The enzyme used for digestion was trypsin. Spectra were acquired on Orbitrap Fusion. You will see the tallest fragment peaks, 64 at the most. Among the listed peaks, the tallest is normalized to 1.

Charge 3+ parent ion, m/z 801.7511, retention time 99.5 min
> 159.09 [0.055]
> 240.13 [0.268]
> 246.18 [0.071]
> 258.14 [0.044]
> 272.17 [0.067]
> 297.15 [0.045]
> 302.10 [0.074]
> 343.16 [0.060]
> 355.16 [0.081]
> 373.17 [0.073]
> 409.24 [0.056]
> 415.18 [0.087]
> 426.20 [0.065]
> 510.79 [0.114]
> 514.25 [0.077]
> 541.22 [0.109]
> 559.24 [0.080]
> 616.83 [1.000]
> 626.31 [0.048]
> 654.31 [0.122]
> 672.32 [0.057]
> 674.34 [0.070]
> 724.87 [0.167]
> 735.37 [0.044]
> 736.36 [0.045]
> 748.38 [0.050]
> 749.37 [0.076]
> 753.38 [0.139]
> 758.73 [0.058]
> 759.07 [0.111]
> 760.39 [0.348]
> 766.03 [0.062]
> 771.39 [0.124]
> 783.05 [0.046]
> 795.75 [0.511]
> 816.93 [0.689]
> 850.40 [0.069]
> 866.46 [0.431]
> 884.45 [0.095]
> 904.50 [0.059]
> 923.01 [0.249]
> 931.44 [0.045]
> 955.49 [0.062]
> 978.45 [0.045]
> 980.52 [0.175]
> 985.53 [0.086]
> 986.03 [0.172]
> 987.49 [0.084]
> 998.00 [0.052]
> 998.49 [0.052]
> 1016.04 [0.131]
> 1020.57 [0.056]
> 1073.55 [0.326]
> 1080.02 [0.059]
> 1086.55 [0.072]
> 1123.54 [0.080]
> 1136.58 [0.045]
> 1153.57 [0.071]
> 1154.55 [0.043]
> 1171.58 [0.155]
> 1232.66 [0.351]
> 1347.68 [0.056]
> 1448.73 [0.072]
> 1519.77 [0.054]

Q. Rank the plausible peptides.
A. EKDADLVLATDPDADRLGVYVK
Estimated probability: 99%

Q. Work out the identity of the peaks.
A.
y2 246.18
y3 409.24
y9 1020.57
y9^2 510.79
y11 1232.66
y11^2 616.83
y12 1347.68
y12^2 674.34
y13 1448.73
y13^2 724.87
y14 1519.77
y14^2 760.39
y15^2 816.93
y16^2 866.46
y17^2 923.01
y18^2 980.52
y19^2 1016.04
y20^2 1073.55
y21^3 758.73
b2 258.14
b3 373.17
b5 559.24
b6 672.32
b7 771.39
b11 1171.58
b19^2 998.00
b2-18 240.13
b3-18 355.16
b4-18 426.20
b5-18 541.22
b6-18 654.31
b7-18 753.38
b11-18 1153.57
b11-17 1154.55
b12-17^2 626.31
prec-18^3 795.75
internal-DAD 302.10
internal-DADL 415.18
y21^3 M+1 759.07